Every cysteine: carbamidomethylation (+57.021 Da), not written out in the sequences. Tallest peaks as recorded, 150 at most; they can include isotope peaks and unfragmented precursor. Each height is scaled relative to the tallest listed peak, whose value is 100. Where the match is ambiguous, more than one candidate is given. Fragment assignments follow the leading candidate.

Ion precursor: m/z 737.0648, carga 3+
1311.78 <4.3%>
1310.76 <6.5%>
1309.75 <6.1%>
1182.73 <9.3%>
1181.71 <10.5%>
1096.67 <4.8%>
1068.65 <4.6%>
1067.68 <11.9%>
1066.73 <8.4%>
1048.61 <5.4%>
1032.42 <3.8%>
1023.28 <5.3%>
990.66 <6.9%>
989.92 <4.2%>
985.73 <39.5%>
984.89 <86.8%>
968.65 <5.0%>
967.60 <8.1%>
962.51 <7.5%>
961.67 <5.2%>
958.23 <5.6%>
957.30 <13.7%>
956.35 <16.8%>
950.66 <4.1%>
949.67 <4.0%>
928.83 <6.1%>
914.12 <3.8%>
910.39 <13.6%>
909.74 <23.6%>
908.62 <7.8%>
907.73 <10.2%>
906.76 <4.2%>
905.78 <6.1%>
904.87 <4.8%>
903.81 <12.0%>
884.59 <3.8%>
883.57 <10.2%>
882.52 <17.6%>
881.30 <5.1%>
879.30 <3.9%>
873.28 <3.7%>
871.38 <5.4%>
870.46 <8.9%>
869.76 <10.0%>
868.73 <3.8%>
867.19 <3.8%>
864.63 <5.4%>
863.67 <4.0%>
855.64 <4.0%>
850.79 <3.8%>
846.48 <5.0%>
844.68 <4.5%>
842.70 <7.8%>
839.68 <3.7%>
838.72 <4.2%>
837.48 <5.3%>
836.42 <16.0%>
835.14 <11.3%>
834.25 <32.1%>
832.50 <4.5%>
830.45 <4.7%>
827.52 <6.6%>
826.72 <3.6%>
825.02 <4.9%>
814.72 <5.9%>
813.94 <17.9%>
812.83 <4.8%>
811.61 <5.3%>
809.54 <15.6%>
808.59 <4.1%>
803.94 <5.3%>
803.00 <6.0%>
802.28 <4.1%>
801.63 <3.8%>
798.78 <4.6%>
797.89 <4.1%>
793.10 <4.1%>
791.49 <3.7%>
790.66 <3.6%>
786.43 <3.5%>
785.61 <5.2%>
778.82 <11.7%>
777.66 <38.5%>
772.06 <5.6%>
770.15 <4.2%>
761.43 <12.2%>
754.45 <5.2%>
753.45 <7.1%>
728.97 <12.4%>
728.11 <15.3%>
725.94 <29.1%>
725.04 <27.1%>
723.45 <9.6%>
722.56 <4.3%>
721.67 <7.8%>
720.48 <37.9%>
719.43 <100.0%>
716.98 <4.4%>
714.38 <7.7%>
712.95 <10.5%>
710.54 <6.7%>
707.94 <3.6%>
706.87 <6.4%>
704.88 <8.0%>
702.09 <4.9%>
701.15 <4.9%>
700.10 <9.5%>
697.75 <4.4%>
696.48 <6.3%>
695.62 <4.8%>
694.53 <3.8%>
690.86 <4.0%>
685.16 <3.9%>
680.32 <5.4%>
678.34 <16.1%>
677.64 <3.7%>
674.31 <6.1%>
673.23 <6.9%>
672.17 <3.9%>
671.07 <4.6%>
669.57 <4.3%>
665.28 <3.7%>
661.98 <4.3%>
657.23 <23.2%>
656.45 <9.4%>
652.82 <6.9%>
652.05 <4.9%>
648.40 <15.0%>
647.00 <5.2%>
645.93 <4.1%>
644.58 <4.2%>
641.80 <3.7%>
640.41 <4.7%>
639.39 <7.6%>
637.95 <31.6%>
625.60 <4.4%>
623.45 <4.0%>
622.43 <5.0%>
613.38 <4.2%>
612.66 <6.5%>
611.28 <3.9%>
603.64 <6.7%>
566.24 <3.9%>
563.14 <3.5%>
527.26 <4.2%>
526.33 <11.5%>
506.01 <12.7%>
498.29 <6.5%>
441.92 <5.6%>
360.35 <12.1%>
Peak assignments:
622.43: y6
719.43: y7
360.35: y7++
882.52: y8
506.01: y9++
777.66: y14++
834.25: y15++
907.73: y16++
956.35: y17++
637.95: y17+++
984.89: y18++
656.45: b6
526.33: b5-NH3
967.60: b9-H2O
1181.71: b11-H2O
813.94: b15-H2O++
527.26: b5-NH3 isotope
720.48: y7 isotope
883.57: y8 isotope
968.65: b9-H2O isotope
1182.73: b11-H2O isotope
Peptide: QIGPFLDTLVDKYPGVTFAK [secure, 99%]
Mods: none
Molecular formula: C105H161N23O29
Calculated monoisotopic mass: 2208.1831 Da
Precursor mass error: -4.7 ppm
Explained intensity: 35%
Backbone bonds with an ion: 9 of 19
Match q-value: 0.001
Source protein: thioredoxin-dependent peroxiredoxin (CHLRE_17g743897v5, A0A2K3CRX7)
Position in protein: 315-334
Protein's organism: Chlamydomonas reinhardtii
Observed mass: 2208.173 Da

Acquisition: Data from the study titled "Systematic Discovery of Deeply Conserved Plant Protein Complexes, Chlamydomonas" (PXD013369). Source organism: Chlamydomonas reinhardtii. The sample: run type: fraction series; strain: UTEX 2337 (cell wall-less); material: whole cells; extract: nuclear extract (CelLytic PN kit); method: size exclusion fractionation (BioSep-SEC-s4000), Orbitrap Fusion; fraction: 34. Cleavage enzyme: trypsin. MS2 resolution: low (0.5 m/z tolerance).